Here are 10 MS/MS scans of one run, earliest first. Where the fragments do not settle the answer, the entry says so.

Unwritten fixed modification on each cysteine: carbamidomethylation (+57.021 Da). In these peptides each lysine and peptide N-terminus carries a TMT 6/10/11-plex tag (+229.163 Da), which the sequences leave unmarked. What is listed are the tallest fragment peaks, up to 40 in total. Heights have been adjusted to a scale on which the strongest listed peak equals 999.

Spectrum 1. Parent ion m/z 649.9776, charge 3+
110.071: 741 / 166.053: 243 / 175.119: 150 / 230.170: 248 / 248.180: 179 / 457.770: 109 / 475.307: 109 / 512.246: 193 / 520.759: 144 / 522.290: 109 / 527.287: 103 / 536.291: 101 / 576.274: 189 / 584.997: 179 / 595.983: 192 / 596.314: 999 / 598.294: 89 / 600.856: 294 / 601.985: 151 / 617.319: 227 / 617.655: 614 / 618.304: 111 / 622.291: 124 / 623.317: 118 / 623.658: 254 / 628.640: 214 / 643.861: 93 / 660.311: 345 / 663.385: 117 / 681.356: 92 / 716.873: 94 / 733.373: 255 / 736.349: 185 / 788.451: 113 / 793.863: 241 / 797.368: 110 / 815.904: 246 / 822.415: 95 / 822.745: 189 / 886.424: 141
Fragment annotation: 175.119 is y1 +R, 660.311 is y6, 797.368 is y7 +H, 886.424 is b5, 512.246 is b6++ +H, 576.274 is b7++ +Q, 596.314 is y6-CH4SO, 733.373 is y7-CH4SO, 788.451 is b5-H3PO4, 527.287 is b7-H3PO4++, 617.319 is prec-H3PO4+++, 628.640 is prec-CH4SO+++, 110.071 is immonium H, 230.170 is tag ion
Peptide call: S(ph)LYVNHQHPSGPM(ox)R 0.75 or SLY(ph)VNHQHPSGPM(ox)R 0.10
Localization is not certain.
Protein match: Cyclin Y (ccny, E7F3H3); Protein positions: 90-103

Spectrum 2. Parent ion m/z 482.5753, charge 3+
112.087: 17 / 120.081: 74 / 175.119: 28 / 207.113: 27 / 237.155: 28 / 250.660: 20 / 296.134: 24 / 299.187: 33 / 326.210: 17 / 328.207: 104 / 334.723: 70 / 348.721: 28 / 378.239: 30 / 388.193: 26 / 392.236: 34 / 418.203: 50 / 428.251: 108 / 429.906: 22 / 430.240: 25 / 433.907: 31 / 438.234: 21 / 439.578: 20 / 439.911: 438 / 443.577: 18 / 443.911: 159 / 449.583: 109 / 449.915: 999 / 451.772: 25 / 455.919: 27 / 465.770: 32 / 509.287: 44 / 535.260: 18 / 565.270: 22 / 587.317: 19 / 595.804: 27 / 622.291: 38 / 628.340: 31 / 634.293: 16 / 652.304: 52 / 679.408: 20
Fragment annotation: 175.119 is y1 +R, 250.660 is b3++ +RGG, 299.187 is b4++ +P, 348.721 is b5++ +V, 392.236 is b6++ +S, 465.770 is b7++ +F, 509.287 is b8++ +S, 418.203 is y4-H3PO4, 565.270 is y5-H3PO4, 652.304 is y6-H3PO4, 679.408 is b5-NH3, 587.317 is b10-H3PO4++, 449.915 is prec-H3PO4+++, 112.087 is immonium R-NH3, 120.081 is immonium F
Peptide call: RGGPVSFSSS(ph)R 0.55 or RGGPVSFSS(ph)SR 0.40
Localization is not certain.
Protein match: Myosin-10 isoform X1 (myh10, A0A8M3BA62); Protein positions: 1971-1981

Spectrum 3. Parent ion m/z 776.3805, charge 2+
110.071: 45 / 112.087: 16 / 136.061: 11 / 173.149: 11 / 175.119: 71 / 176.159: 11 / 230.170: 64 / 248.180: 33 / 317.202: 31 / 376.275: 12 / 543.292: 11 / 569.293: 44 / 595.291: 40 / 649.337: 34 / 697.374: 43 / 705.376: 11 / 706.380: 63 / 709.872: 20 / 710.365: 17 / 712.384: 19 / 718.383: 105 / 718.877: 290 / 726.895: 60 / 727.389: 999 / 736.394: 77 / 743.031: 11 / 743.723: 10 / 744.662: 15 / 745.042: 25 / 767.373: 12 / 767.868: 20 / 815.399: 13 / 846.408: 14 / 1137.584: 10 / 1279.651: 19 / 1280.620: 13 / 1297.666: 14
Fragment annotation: 175.119 is y1 +R, 815.399 is y6, 317.202 is b1 +S, 1137.584 is y9-H3PO4, 569.293 is y9-H3PO4++, 1279.651 is b9-H3PO4, 727.389 is prec-H3PO4++, 767.373 is prec-H2O++, 767.868 is prec-NH3++, 112.087 is immonium R-NH3, 230.170 is tag ion
Peptide call: SPS(ph)RYYTVNR 0.85
Mods: phosphorylation on S3; Protein match: Pleckstrin homology domain-containing family A member 6 isoform X1 (plekha6, A0AC58GSS8); Protein positions: 395-404

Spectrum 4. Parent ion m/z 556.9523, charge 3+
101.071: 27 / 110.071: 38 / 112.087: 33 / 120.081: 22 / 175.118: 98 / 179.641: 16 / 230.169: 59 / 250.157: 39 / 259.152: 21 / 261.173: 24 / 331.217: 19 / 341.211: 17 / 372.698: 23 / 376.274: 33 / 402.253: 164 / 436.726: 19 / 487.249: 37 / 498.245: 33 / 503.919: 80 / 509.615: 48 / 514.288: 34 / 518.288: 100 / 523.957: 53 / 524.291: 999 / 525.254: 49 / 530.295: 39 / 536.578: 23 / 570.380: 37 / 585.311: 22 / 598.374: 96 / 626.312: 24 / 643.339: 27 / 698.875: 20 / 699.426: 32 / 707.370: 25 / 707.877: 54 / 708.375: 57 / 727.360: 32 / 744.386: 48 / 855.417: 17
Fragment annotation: 175.118 is y1 +R, 259.152 is y3++ +WR, 331.217 is b1 +T, 402.253 is b2 +A, 598.374 is b4 +PV, 699.426 is b5 +T, 643.339 is y5-H3PO4, 744.386 is y6-H3PO4, 372.698 is y6-H3PO4++, 436.726 is y7-H3PO4++, 487.249 is y8-H3PO4++, 585.311 is y10-H3PO4++, 698.875 is b11-H3PO4++, 570.380 is a4, 524.291 is prec-H3PO4+++, 101.071 is immonium Q, 112.087 is immonium R-NH3, 230.169 is tag ion
Peptide call: TAPVTQTGS(ph)WRR 0.80 or TAPVTQT(ph)GSWRR 0.20
Localization is not certain.
Protein match: Neuron navigator 2 isoform X1 (nav2a, A0A8M9QCH2); Protein positions: 995-1006

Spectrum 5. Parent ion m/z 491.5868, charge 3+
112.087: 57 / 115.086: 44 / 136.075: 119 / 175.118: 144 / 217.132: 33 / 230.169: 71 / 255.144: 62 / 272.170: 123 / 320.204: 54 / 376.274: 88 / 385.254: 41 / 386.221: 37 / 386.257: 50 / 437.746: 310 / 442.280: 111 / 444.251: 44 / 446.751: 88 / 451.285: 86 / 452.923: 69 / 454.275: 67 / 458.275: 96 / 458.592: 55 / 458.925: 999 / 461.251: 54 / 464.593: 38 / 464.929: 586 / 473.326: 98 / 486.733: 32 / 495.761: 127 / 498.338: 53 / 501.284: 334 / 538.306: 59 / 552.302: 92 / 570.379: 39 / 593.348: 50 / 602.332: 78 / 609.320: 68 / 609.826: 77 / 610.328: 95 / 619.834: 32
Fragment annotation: 175.118 is y1 +R, 272.170 is y2 +P, 385.254 is y3 +L, 486.733 is y7++, 386.257 is b2 +GV, 501.284 is b3 +D, 602.332 is b4 +T, 461.251 is b6++ +YR, 255.144 is y2-NH3, 454.275 is y4-H3PO4, 437.746 is y7-H3PO4++, 495.761 is b7-H3PO4++, 552.302 is b8-H3PO4++, 458.925 is prec-H3PO4+++, 112.087 is immonium R-NH3, 136.075 is immonium Y, 230.169 is tag ion
Peptide call: GVDTYRS(ph)LPR 0.99
Mods: phosphorylation on S7; Protein match: Par-3 family cell polarity regulator alpha, b isoform 1 (pard3ab, A0AB13A9K4); Protein positions: 199-208

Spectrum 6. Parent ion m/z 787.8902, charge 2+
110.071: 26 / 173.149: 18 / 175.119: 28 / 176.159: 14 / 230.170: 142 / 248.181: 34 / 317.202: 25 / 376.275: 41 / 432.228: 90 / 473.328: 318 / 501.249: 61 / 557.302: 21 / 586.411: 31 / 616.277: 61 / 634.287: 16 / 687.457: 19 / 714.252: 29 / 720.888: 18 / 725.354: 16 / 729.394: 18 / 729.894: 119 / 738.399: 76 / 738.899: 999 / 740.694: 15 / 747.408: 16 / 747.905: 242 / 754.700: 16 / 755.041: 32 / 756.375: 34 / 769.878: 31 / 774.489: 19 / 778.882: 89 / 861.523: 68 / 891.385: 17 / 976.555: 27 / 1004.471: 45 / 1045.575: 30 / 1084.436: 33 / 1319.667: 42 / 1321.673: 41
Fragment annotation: 376.275 is y1 +K, 473.328 is y2 +P, 586.411 is y3 +L, 687.457 is y4 +T, 774.489 is y5 +S, 861.523 is y6 +S, 976.555 is y7 +D, 317.202 is b1 +S, 432.228 is b2 +D, 714.252 is b4 +S(ph)D, 1045.575 is y8-H3PO4, 501.249 is b3-H3PO4, 616.277 is b4-H3PO4, 891.385 is b7-H3PO4, 1004.471 is b8-H3PO4, 1084.436 is b8-H2O, 738.899 is prec-H3PO4++, 778.882 is prec-H2O++, 230.170 is tag ion
Peptide call: SDS(ph)DSSTLPK 0.99
Mods: phosphorylation on S3; Protein match: Protein WWC3 (wwc3, A2RUW9); Protein positions: 978-987

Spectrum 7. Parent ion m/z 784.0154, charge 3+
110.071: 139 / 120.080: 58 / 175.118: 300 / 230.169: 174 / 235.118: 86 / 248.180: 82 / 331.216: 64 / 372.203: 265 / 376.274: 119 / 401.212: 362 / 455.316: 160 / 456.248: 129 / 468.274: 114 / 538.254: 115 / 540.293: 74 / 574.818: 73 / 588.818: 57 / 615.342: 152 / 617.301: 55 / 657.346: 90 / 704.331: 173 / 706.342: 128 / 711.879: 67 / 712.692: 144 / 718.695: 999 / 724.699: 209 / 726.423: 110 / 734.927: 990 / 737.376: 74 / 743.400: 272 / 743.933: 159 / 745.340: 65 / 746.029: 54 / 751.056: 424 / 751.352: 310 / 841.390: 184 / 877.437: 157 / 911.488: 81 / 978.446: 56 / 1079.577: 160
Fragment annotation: 175.118 is y1 +R, 401.212 is y3 +PE, 331.216 is b1 +T, 468.274 is b2 +H, 615.342 is b3 +F, 743.400 is b4 +Q, 372.203 is b4++, 911.488 is b6 +PA, 456.248 is b6++, 706.342 is b10++, 617.301 is y5-H3PO4, 704.331 is y6-H3PO4, 841.390 is y7-H3PO4, 978.446 is y8-H3PO4, 538.254 is y9-H3PO4++, 1079.577 is b8-H3PO4, 540.293 is b8-H3PO4++, 588.818 is b9-H3PO4++, 657.346 is b10-H3PO4++, 751.352 is prec-H3PO4+++, 235.118 is internal-PH, 110.071 is immonium H, 120.080 is immonium F, 230.169 is tag ion
Peptide call: THFQPAVS(ph)PHHSFS(ph)PER 0.98
Mods: phosphorylation on S8 and phosphorylation on S14; Protein match: Histone-lysine N-methyltransferase SETD5 isoform X1 (setd5, A0A8M9QFY2); Protein positions: 1209-1225

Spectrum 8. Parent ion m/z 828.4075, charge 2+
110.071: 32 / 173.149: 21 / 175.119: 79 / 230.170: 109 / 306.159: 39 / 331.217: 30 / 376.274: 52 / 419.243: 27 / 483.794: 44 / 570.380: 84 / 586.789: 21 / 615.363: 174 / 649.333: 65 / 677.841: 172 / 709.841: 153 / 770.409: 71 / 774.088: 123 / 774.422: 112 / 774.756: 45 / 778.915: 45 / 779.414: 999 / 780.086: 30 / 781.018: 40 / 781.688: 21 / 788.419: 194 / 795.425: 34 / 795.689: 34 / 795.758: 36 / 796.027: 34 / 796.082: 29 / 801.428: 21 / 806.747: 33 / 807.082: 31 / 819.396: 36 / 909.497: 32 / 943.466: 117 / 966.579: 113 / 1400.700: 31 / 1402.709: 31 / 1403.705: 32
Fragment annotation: 175.119 is y1 +R, 306.159 is y2 +M, 419.243 is y3 +L, 615.363 is y5 +PV, 331.217 is b1 +T, 649.333 is b5, 909.497 is y8-H3PO4, 943.466 is b8-H3PO4, 779.414 is prec-H3PO4++, 819.396 is prec-H2O++, 230.170 is tag ion
Peptide call: TGSSSPQS(ph)PVLMR 0.99
Mods: phosphorylation on S8; Protein match: Actin filament-associated protein 1 (afap1, A0A8M9PMC5); Protein positions: 741-753

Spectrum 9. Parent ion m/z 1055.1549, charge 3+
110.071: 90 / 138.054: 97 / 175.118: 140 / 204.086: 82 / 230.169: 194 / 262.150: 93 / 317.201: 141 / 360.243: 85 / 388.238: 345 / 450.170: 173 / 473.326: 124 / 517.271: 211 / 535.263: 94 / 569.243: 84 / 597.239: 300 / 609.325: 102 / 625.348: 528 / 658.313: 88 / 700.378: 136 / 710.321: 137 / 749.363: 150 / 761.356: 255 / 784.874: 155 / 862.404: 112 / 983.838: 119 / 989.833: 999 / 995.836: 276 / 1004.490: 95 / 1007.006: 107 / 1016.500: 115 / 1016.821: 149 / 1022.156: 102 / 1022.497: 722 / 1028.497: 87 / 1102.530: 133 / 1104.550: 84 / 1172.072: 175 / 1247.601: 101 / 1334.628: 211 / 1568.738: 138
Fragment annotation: 175.118 is y1 +R, 262.150 is y2 +S, 535.263 is y4 +CL, 761.356 is y6 +PE, 862.404 is y7 +T, 1247.601 is y11, 1334.628 is y12 +S, 1568.738 is y14 +PH, 784.874 is y14++, 317.201 is b1 +S, 388.238 is b2 +A, 658.313 is b11++, 1004.490 is y19-H3PO4++, 1172.072 is y22-H3PO4++, 625.348 is b5-H3PO4, 1104.550 is b10-H3PO4, 609.325 is b11-H3PO4++, 749.363 is b13-H3PO4++, 1102.530 is b20-H3PO4++, 360.243 is a2, 1022.497 is prec-H3PO4+++, 110.071 is immonium H, 230.169 is tag ion
Peptide call: SAPAS(ph)PTHSGLLS(ph)PHSSGLQTPECLSR 0.99
Mods: phosphorylation on S5 and phosphorylation on S13; Protein match: Forkhead box K1 (foxk1, Q7SYM1); Protein positions: 369-395

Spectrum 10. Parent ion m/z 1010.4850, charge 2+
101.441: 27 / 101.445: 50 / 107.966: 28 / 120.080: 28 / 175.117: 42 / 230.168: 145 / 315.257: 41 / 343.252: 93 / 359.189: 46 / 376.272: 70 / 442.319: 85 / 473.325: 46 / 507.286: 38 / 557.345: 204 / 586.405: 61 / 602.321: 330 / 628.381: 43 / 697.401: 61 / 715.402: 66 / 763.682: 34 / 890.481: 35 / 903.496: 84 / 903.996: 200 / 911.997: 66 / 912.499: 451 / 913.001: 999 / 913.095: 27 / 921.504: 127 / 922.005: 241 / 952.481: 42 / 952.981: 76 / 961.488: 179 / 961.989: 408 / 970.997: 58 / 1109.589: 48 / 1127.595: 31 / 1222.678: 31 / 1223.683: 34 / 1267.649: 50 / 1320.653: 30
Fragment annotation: 175.117 is y1 +R, 602.321 is y6, 715.402 is y7 +I, 343.252 is b1 +L, 442.319 is b2 +V, 557.345 is b3 +D, 628.381 is b4 +A, 1127.595 is y11-H3PO4, 697.401 is b5-H3PO4, 1320.653 is b10-H3PO4, 315.257 is a1, 961.488 is prec-H3PO4++, 230.168 is tag ion, 961.989 is prec-H3PO4++ isotope
Peptide call: LVDAS(ph)TES(ph)IIPATTGR 0.70 or LVDAS(ph)T(ph)ESIIPATTGR 0.30
Localization is not certain.
Protein match: Heparan-alpha-glucosaminide N-acetyltransferase (hgsnat, F1Q893); Protein positions: 231-246

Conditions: The sample material stems from Danio rerio. Sample details: material: liver; extract: IMAC phosphopeptide enrichment; tmt mix: wild type and elovl6 knockout livers. Proteolytic enzyme: trypsin. Instrument used: Q Exactive Plus. Fragmentation used: HCD.